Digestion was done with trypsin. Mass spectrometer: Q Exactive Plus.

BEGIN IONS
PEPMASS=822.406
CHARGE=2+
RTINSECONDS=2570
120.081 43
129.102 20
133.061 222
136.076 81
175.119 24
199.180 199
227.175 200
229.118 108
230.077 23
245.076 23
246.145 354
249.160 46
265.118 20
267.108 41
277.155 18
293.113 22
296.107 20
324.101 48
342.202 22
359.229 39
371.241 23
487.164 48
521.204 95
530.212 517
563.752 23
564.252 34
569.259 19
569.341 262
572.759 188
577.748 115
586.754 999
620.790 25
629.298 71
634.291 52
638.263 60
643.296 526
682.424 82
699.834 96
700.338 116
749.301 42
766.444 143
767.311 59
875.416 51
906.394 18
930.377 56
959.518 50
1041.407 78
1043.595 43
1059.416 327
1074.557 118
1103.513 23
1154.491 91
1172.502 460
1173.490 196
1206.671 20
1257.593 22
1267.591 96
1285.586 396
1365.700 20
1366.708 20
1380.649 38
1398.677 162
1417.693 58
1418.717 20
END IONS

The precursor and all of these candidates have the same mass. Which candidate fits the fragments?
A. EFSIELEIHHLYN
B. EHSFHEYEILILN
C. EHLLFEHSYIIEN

Candidate B. The counts of b and y ions that match are 1 for A, 15 for B and 3 for C.

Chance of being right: 0.99
Fragment annotation:
- 120.08: immonium F
- 133.06: y1
- 136.08: immonium Y
- 229.12: y2-NH3
- 246.15: y2
- 265.12: int EY-CO
- 267.11: b2
- 293.11: int EY
- 342.20: y3-NH3
- 359.23: y3
- 521.20: b8-H2O²⁺
- 530.21: b8²⁺
- 577.75: b9-H2O²⁺
- 586.75: b9²⁺
- 634.29: b10-H2O²⁺
- 638.26: b5
- 643.30: b10²⁺
- 699.83: b11²⁺
- 700.34: b11²⁺ 13C
- 749.30: b6-H2O
- 767.31: b6
- 930.38: b7
- 1041.41: b8-H2O
- 1059.42: b8
- 1154.49: b9-H2O
- 1172.50: b9
- 1257.59: a10
- 1285.59: b10
- 1380.65: b11-H2O
- 1398.68: b11
Probable second peptide in the scan: LLDEVDNYIPTPVR [z=2] - y1 175.12, b2 227.18, y3 371.24, y5 569.34, y6 682.42, y9 1074.56, y12 1417.69